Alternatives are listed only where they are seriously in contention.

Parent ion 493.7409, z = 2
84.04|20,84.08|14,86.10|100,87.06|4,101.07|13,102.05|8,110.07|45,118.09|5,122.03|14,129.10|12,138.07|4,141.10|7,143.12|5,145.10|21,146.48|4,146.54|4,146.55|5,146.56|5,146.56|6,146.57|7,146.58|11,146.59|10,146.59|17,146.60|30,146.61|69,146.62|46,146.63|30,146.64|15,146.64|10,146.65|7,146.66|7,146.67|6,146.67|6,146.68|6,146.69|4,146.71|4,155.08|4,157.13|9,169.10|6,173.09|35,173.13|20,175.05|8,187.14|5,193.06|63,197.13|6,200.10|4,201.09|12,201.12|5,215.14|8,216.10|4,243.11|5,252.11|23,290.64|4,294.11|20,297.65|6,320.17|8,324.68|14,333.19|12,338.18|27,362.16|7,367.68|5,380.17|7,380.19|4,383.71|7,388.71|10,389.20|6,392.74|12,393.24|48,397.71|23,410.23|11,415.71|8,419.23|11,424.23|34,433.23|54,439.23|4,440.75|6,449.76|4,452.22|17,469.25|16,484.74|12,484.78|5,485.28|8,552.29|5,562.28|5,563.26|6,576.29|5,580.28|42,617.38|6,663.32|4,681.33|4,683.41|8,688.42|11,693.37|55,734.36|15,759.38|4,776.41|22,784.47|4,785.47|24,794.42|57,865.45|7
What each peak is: y1 (122.03) | y2 (193.06) | y3 (294.11) | b2 (201.12) | b3 (338.18) | b4 (452.22) | b5 (580.28) | b5(2+) (290.64) | b6 (693.37) | b7 (794.42) | b7(2+) (397.71) | b8 (865.45) | b8(2+) (433.23) | y2-H2O (175.05) | b3-H2O (320.17) | b5-H2O (562.28) | b5-NH3 (563.26) | b7-H2O (776.41) | b7-H2O(2+) (388.71) | b7-NH3(2+) (389.20) | b8-H2O(2+) (424.23) | a2 (173.13) | a5 (552.29) | precursor-H2O(2+) (484.74) | internal TA-CO (145.10) | internal TA-H2O (155.08) | internal TA (173.09) | internal IT-CO (187.14) | internal IT-H2O (197.13) | internal IT (215.14) | internal NQ (243.11) | internal HN (252.11) | internal HNQ (380.17) | immonium Q-NH3 (84.04) | immonium L/I (86.10) | immonium N (87.06) | immonium Q (101.07) | immonium H (110.07)
Best hit: SLHNQITAC - 99%
Monoisotopic mass: 985.4651 Da
Precursor mass error: +2.2 ppm
Share of listed intensity explained: 55%
Bond coverage: 7 of 8
Species: Homo sapiens
Precursor neutral mass: 985.467 Da
Residues whose order the peaks leave open: S1-L2

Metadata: Taxonomy: Homo sapiens. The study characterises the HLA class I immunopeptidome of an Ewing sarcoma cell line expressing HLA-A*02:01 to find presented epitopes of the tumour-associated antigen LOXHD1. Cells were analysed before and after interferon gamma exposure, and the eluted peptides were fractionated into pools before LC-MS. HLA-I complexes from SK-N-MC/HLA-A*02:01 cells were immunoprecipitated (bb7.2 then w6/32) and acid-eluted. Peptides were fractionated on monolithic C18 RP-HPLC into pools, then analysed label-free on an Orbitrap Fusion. Conditions of this sample: run type: fraction series; strain: SK-N-MC expressing HLA-A*02:01; material: cells; health: Ewing sarcoma; treatment: interferon gamma; dose: 100 IU/mL; time: 24 h; extract: HLA class I peptides (bb7.2 immunoprecipitation); fraction: 2. The peptides went into the measurement without being digested by a protease. Instrument: Orbitrap Fusion, HCD.